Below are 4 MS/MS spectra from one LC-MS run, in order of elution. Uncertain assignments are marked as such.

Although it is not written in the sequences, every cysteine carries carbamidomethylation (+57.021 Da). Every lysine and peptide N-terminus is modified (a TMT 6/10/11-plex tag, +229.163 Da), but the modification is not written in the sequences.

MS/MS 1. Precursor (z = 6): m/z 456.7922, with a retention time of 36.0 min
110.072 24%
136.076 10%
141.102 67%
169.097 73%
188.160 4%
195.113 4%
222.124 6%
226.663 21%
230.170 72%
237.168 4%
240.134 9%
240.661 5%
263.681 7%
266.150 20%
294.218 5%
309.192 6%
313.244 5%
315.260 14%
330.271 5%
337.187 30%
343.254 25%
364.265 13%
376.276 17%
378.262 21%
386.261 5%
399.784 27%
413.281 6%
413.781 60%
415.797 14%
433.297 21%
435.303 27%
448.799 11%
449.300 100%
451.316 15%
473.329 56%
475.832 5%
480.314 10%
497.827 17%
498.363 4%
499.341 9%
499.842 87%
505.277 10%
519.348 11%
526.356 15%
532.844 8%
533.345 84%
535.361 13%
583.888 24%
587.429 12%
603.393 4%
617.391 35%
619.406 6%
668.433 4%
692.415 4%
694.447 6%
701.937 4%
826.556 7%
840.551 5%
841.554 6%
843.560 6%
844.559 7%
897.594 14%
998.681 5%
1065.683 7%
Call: KPAAAPAPAPAPAPAPAKPK
Confidence: very high, 99%
Bonds covered: 15 of 19
Precursor neutral mass: 2734.710 Da
Peak assignments: 376.276 y1 +K | 473.329 y2 +P | 237.168 y2 2+ | 415.797 y3 2+ +K | 451.316 y4 2+ +A | 998.681 y5 +P | 499.842 y5 2+ | 535.361 y6 2+ +A | 583.888 y7 2+ +P | 619.406 y8 2+ +A | 587.429 b1 +K | 294.218 b1 2+ | 378.262 b3 2+ +PA | 826.556 b4 +A | 413.781 b4 2+ | 897.594 b5 +A | 449.300 b5 2+ | 497.827 b6 2+ +P | 1065.683 b7 +A | 533.345 b7 2+ | 617.391 b9 2+ +PA | 141.102 internal PA-CO | 169.097 internal PA | 240.134 internal PAA | 266.150 internal PAP | 337.187 internal APAP | 505.277 internal PAPAPA | 526.356 internal PAK | 694.447 internal PAPAK | 230.170 whole tag

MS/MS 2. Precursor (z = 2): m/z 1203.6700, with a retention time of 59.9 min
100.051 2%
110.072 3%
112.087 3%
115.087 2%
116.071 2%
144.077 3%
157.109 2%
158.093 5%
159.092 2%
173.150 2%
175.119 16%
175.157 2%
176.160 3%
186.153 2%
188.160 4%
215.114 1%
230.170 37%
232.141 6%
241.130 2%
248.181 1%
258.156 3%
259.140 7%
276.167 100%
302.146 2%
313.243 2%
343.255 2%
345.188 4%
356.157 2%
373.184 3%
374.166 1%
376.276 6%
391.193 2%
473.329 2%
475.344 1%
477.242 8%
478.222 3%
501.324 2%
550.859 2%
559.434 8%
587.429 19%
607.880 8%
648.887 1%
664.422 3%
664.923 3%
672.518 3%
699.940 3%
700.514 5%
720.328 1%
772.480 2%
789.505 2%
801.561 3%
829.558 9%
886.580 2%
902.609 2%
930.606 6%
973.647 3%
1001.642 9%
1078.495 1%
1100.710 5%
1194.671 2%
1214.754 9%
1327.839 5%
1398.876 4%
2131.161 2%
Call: unassigned
Precursor neutral mass: 2405.325 Da

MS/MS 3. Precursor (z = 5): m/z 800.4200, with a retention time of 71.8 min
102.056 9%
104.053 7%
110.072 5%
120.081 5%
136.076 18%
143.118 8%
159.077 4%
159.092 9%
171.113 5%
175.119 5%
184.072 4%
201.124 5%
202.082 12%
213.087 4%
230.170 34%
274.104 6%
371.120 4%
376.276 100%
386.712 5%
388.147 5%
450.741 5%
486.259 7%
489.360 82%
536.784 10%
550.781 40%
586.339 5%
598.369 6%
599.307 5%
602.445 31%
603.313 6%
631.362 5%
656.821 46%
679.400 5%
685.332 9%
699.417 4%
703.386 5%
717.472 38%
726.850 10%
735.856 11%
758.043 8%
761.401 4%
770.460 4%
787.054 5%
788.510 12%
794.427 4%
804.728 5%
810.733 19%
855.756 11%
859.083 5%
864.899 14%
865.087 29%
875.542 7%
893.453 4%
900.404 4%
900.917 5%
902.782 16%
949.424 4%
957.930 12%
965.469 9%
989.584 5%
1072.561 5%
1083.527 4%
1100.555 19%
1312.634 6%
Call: QREEQAEPDGTEDADKSAYLM(ox)GLNSADLLK
Confidence: high, 90%
Bonds covered: 15 of 29
Precursor neutral mass: 3997.064 Da
Peak assignments: 376.276 y1 +K | 489.360 y2 +L | 602.445 y3 +L | 717.472 y4 +D | 788.510 y5 +A | 875.542 y6 +S | 989.584 y7 +N | 386.712 b4 2+ | 450.741 b5 2+ +Q | 486.259 b6 2+ +A | 1100.555 b7 +E | 550.781 b7 2+ | 599.307 b8 2+ +P | 1312.634 b9 +D | 656.821 b9 2+ | 685.332 b10 2+ +G | 735.856 b11 2+ +T | 1083.527 b7-NH3 | 726.850 b11-H2O 2+ | 1072.561 a7 | 143.118 internal GL-CO | 159.077 internal GT | 171.113 internal GL | 184.072 internal NS-H2O | 202.082 internal NS | 213.087 internal PD | 274.104 internal DGT | 388.147 internal NSAD | 631.362 internal ADKS | 679.400 internal KSAY | 102.056 Imm-E | 104.053 Imm-M | 136.076 Imm-Y | 230.170 whole tag

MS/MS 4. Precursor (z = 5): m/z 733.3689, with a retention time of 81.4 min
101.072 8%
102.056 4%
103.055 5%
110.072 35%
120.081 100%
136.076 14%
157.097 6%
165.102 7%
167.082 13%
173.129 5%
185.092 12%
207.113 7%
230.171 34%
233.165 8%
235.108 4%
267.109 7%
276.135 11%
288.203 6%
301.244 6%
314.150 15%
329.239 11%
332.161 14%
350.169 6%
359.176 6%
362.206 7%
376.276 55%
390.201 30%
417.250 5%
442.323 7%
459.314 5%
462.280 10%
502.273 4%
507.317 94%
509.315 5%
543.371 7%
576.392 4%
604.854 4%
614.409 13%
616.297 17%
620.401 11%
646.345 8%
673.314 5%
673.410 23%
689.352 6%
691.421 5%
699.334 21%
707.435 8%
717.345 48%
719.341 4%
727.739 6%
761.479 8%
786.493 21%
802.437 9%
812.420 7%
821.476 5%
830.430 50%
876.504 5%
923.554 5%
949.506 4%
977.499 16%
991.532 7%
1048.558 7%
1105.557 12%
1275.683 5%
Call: CPETLFQPSFIGM(ox)ESAGIHETTYNSIMK
Confidence: high, 90%
Bonds covered: 11 of 27
Precursor neutral mass: 3661.808 Da
Peak assignments: 376.276 y1 +K | 507.317 y2 +M | 620.401 y3 +I | 707.435 y4 +S | 821.476 y5 +N | 390.201 b1 +C | 616.297 b3 +PE | 717.345 b4 +T | 830.430 b5 +L | 977.499 b6 +F | 1105.557 b7 +Q | 699.334 b4-H2O | 812.420 b5-H2O | 362.206 a1 | 689.352 a4 | 802.437 a5 | 949.506 a6 | 157.097 internal PS-CO | 167.082 internal PS-H2O | 185.092 internal PS | 207.113 internal SF-CO | 235.108 internal SF | 267.109 internal HE | 276.135 internal FQ | 314.150 internal PSF-H2O | 332.161 internal PSF | 101.072 Imm-Q | 102.056 Imm-E | 110.072 Imm-H | 120.081 Imm-F | 136.076 Imm-Y | 230.171 whole tag

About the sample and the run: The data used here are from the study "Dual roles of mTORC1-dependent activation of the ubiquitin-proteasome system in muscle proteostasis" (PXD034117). Taxon: Mus musculus. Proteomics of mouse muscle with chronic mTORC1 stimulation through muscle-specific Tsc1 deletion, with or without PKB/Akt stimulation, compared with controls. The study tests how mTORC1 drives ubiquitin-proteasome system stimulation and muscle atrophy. The sample: material: skeletal muscle. enzyme=trypsin. These spectra were measured on Q Exactive HF.